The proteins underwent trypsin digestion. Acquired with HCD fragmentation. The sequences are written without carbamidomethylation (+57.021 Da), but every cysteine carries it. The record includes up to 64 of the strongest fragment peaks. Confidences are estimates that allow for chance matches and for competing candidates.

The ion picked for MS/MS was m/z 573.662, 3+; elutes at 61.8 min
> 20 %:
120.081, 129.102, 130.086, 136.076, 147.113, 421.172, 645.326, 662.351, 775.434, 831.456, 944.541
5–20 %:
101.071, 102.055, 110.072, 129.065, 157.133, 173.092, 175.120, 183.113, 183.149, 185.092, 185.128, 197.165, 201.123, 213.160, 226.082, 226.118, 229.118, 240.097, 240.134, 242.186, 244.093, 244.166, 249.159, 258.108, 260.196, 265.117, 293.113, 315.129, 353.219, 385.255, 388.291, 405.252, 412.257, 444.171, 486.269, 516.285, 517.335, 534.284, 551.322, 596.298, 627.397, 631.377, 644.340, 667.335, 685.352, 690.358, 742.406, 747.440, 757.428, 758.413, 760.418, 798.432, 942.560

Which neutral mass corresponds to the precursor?
Neutral mass: 1717.964 Da; formula: (m/z − 1.00728) × 3.

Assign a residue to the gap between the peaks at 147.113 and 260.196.
The interval measures 113.083 and matches leucine or isoleucine (L/I), residue mass 113.084.

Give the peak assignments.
{"101.071": "imm(Q)", "102.055": "imm(E)", "129.102": "y1-H2O", "130.086": "y1-NH3", "136.076": "imm(Y)", "147.113": "y1", "157.133": "internal LA-CO", "185.128": "internal LA", "226.082": "internal EN-H2O", "240.097": "internal EQ-H2O", "242.186": "b2", "244.093": "internal EN", "258.108": "internal EQ", "260.196": "y2", "265.117": "internal YE-CO", "293.113": "internal YE", "315.129": "internal AEN", "388.291": "y3", "405.252": "b3", "421.172": "internal YEQ", "444.171": "internal AENE", "516.285": "b4-H2O", "517.335": "y4", "631.377": "y5", "644.340": "b5-H2O", "645.326": "b5-NH3", "662.351": "b5", "742.406": "y6-H2O", "747.440": "a6", "757.428": "b6-H2O", "758.413": "b6-NH3", "760.418": "y6", "775.434": "b6", "831.456": "y7", "944.541": "y8"}

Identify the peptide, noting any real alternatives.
{"KLYEQILAENEKLK": "99%"}

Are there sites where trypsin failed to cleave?
Missed sites: 2, after K1 and K12.